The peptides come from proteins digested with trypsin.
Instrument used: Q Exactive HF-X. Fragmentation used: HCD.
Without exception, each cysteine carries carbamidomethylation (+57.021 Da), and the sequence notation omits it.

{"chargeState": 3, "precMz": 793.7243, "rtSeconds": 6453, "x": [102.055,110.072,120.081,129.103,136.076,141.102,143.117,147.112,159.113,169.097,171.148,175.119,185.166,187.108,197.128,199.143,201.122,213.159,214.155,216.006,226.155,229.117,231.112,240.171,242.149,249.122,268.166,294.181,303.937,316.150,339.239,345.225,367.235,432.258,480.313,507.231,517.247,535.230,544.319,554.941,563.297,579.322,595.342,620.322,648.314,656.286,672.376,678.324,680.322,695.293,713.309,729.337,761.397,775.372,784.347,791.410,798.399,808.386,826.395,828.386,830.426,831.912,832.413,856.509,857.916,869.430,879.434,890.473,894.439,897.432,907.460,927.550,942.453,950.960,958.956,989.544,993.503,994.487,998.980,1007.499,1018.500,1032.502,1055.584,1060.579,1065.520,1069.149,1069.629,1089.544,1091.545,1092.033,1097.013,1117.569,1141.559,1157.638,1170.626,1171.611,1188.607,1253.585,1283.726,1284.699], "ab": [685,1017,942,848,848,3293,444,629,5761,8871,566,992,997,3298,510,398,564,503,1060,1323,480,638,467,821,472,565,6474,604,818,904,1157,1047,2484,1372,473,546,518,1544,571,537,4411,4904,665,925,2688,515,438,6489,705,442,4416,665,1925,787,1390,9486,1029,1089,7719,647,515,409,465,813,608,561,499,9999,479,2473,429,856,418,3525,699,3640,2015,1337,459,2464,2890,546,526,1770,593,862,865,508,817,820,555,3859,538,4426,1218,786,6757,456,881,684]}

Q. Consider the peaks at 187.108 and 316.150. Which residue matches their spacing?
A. Delta = 129.042; match: glutamate (E) (residue mass 129.043).

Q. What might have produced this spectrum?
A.
#1 SVEFEEM[Oxidation]DILDQAALQHLFK 99%

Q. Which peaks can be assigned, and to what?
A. 102.055 -> immonium E | 110.072 -> immonium H | 120.081 -> immonium F | 129.103 -> y1-H2O | 147.112 -> y1 | 159.113 -> a2 | 169.097 -> b2-H2O | 187.108 -> b2 | 294.181 -> y2 | 316.150 -> b3 | 544.319 -> y4 | 672.376 -> y5 | 856.509 -> y7 | 894.439 -> y15^2 | 927.550 -> y8 | 958.956 -> y16^2 | 1032.502 -> y17^2 | 1055.584 -> y9 | 1097.013 -> y18^2 | 1170.626 -> y10 | 1283.726 -> y11

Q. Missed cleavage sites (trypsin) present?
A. Zero.

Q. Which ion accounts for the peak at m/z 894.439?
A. The signal at m/z 894.439 corresponds to y15^2, namely the last 15 residues (EMDILDQAALQHLFK), charge 2+.

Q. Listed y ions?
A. y1, y2, y4, y5, y7, y8, y9, y10, y11, y15, y16, y17 and y18.

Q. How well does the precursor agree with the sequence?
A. Compared with the calculated m/z (793.7227), the error amounts to +2.0 ppm.